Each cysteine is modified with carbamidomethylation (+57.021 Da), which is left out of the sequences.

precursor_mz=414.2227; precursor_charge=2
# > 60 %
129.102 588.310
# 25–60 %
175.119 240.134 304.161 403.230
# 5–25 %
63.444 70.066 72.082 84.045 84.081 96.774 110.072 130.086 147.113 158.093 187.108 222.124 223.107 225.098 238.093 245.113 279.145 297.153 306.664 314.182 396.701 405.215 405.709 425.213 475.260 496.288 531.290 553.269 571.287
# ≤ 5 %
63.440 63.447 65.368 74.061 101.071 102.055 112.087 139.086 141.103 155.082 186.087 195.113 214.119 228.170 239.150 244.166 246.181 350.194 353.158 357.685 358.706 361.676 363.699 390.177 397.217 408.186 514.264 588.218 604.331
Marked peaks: 175.119 y1 +R, 304.161 y2 +E, 403.230 y3 +V, 531.290 y4 +Q, 588.310 y5 +G, 358.706 y6(2+) +K, 240.134 b2 +[-17.0265]-QK, 297.153 b3 +G, 425.213 b4 +Q, 158.093 y1-NH3, 514.264 y4-NH3, 571.287 y5-NH3, 350.194 y6-NH3(2+), 222.124 b2-H2O, 223.107 b2-NH3, 279.145 b3-H2O, 408.186 b4-NH3, 84.045 a1, 397.217 a4, 405.215 parent-H2O(2+), 405.709 parent-NH3(2+), 186.087 internal GQ, 314.182 internal KGQ, 72.082 imm V, 84.081 imm K-NH3, 101.071 imm Q, 102.055 imm E, 112.087 imm R-NH3
Best candidate: [-17.0265]-QKGQVER (99%)
Elemental formula: C34H58N12O12
Calculated mass: 826.4297 Da
Bond coverage: 6 of 6
Measured neutral mass: 826.431 Da

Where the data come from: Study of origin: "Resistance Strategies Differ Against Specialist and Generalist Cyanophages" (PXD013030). The protease used was trypsin. Run on Q Exactive, fragmented with HCD.